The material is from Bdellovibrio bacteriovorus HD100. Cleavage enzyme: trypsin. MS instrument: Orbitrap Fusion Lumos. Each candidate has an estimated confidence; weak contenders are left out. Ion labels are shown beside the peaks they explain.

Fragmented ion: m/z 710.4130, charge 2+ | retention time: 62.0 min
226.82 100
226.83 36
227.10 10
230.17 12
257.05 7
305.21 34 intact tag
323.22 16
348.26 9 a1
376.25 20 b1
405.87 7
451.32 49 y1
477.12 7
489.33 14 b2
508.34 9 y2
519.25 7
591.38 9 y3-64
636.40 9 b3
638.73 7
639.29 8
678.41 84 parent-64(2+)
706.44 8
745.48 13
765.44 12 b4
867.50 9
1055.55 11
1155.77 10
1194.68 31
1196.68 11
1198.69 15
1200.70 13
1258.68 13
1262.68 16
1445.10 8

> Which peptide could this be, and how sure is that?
{"(tmtpro)-ALFEM(ox)GK(tmtpro)": 0.99}